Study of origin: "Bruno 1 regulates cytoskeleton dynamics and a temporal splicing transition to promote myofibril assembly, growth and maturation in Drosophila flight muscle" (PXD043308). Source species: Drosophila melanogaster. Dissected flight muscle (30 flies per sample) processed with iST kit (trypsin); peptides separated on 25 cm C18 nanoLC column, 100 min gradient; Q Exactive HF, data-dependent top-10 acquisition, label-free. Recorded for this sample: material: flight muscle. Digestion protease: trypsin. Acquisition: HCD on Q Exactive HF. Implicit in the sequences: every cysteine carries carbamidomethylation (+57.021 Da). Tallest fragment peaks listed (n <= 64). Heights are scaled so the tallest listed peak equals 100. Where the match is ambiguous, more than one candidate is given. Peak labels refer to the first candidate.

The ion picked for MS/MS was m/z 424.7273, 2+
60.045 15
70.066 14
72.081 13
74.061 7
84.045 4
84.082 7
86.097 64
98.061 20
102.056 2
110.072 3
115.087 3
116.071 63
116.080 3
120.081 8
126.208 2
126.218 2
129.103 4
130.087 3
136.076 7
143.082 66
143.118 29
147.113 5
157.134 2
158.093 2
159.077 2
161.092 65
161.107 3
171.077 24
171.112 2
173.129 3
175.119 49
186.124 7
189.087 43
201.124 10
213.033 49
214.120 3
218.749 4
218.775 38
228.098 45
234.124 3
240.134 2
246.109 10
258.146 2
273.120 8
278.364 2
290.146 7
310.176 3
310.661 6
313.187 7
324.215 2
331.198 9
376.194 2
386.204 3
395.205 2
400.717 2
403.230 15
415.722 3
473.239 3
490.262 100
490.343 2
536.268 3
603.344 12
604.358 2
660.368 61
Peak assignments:
175.12: y1 +R
290.15: y2 +D
403.23: y3 +L
490.26: y4 +S
603.34: y5 +I
660.37: y6 +G
189.09: b2 +ST
246.11: b3 +G
158.09: y1-NH3
273.12: y2-NH3
386.20: y3-NH3
473.24: y4-NH3
171.08: b2-H2O
228.10: b3-H2O
60.05: a1
161.09: a2
415.72: p-H2O++
143.12: GI-CO internal
159.08: TG internal
171.11: GI internal
173.13: IS-CO internal
201.12: IS internal
240.13: GIS-H2O internal
258.15: GIS internal
74.06: Imm-T
86.10: Imm-L/I
Sequence: STGISLDR
Estimated confidence: secure, 99%
Other candidates: none found
Monoisotopic mass: 847.4399 Da; Matched intensity: 61%; Order taken from the database: S1-T2